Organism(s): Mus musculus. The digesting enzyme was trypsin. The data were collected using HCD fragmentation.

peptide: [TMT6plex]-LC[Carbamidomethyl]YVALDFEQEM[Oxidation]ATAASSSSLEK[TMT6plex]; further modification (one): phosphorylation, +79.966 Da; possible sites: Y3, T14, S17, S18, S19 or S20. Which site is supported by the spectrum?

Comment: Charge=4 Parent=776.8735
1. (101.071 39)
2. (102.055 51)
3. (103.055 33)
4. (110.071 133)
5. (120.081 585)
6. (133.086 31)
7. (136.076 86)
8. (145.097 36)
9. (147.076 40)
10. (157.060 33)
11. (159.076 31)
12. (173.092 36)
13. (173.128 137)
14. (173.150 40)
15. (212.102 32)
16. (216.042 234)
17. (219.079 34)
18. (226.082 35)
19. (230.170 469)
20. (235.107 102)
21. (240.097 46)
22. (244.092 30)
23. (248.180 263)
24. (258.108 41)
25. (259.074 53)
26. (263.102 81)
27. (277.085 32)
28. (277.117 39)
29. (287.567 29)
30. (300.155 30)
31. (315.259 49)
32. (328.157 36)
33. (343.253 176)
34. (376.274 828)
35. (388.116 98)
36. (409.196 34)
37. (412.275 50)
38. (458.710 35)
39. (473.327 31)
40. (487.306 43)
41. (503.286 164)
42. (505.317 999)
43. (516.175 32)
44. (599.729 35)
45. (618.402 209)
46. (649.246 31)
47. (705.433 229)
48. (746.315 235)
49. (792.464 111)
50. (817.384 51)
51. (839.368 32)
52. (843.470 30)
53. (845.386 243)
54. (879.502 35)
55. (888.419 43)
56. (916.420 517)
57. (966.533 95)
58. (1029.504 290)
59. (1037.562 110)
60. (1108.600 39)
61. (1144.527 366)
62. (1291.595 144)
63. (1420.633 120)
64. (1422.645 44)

The modification sits at Y3, so the peptide is [TMT6plex]-LC[Carbamidomethyl]Y[Phospho]VALDFEQEM[Oxidation]ATAASSSSLEK[TMT6plex]. b5 at 916.420, b6 at 1029.504 and b7 at 1144.527 will fit Y3 but will not fit T14. The assignment to Y3 agrees with b5 at 916.420, b6 at 1029.504 and b7 at 1144.527, while the assignment to S17 does not. Putting the modification on Y3 matches b5 at 916.420, b6 at 1029.504 and b7 at 1144.527; putting it on S18 does not.

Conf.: 0.99
Assigned peaks:
m/z 505.317: y2
m/z 376.274: y1
m/z 120.081: imm F
m/z 916.420: b5
m/z 230.170: cleaved tag
m/z 1144.527: b7
m/z 1029.504: b6
m/z 845.386: b4
m/z 746.315: b3
m/z 216.042: imm Y(ph)
m/z 705.433: y4
m/z 618.402: y3
m/z 343.253: b1
m/z 503.286: b2
m/z 1291.595: b8
m/z 1420.633: b9
m/z 792.464: y5
m/z 1037.562: y8
m/z 235.107: DF-CO internal
m/z 966.533: y7
m/z 136.076: imm Y
m/z 263.102: DF internal
m/z 259.074: EM[Oxidation]-H2O internal
m/z 102.055: imm E
m/z 817.384: a4
m/z 315.259: a1
m/z 240.097: EQ-H2O internal
m/z 487.306: y2-H2O
m/z 888.419: a5
m/z 258.108: EQ internal
m/z 101.071: imm Q
m/z 1108.600: y9
m/z 277.117: FE internal
m/z 145.097: AT-CO internal
m/z 173.092: AT internal
m/z 879.502: y6
m/z 219.079: M[Oxidation]A internal
m/z 277.085: EM[Oxidation] internal
m/z 159.076: AS internal
m/z 300.155: ALD internal